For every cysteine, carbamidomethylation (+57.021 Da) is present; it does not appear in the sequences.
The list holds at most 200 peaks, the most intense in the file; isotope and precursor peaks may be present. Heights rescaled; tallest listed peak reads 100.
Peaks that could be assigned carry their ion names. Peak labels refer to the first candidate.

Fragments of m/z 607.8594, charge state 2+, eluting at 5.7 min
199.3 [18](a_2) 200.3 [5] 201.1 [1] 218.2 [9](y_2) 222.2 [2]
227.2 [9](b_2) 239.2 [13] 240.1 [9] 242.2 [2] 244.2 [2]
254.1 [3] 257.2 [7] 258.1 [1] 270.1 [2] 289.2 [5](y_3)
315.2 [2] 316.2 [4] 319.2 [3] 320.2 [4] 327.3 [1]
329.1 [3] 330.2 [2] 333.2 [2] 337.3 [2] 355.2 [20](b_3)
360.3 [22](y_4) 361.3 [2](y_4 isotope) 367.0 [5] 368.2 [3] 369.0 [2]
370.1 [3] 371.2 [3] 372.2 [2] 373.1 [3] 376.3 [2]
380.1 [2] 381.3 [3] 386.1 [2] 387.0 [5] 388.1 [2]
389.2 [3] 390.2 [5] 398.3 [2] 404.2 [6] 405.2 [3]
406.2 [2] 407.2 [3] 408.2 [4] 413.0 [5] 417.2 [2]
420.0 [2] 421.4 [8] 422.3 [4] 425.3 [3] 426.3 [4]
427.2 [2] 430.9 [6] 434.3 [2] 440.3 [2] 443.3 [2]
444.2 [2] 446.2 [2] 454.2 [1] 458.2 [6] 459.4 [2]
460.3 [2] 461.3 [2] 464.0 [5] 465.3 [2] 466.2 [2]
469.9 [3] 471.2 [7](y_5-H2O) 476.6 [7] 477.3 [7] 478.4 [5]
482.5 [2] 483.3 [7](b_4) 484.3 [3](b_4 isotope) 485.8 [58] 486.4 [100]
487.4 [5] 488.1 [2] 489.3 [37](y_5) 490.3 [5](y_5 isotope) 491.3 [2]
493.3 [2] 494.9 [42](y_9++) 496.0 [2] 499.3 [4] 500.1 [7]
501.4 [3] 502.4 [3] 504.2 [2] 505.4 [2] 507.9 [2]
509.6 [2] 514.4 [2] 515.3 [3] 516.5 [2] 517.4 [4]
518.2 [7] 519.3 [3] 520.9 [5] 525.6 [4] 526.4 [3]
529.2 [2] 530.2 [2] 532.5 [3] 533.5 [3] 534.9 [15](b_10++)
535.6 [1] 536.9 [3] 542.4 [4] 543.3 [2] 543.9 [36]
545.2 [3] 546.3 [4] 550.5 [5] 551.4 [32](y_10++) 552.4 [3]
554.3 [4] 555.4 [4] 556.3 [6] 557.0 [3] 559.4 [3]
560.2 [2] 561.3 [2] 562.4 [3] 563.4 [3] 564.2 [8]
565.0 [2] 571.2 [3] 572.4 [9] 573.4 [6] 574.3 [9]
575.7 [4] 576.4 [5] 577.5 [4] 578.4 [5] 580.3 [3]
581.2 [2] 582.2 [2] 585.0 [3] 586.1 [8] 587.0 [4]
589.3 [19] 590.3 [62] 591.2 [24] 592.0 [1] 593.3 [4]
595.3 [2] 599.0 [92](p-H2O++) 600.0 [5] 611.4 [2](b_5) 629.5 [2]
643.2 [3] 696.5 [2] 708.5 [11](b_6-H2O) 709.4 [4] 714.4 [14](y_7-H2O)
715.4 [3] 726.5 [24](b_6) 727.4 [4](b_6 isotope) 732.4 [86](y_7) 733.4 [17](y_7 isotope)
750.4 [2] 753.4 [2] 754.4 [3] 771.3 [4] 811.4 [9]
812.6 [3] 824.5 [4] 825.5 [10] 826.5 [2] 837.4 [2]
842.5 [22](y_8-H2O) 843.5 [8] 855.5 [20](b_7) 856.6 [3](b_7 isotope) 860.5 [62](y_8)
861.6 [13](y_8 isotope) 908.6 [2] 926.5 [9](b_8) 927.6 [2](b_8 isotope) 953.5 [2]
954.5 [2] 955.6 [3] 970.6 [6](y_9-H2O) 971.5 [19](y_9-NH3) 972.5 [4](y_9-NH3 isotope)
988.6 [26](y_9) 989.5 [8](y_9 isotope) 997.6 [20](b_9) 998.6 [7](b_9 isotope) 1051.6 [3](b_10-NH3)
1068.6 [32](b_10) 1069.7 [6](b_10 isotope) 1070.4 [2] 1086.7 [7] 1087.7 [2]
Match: LIQKKDEAAAK
Match probability: 99%
Alternative assignments: none close
Modified residues: none
Chemical formula: C53H95N15O17
Theoretical neutral mass: 1213.7030 Da
Precursor error: +1.0 ppm
Matched intensity: 47%
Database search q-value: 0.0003
Organism: Homo sapiens
Measured neutral mass: 1213.704 Da

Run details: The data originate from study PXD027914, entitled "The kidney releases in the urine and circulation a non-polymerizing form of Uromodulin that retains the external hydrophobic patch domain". The sample originates from Homo sapiens. Sample conditions: method: Orbitrap Fusion Lumos, chymotrypsin digest, CID. Protein digestion was performed with chymotrypsin. Acquired with CID fragmentation. Fragment m/z values are accurate only to about 0.5.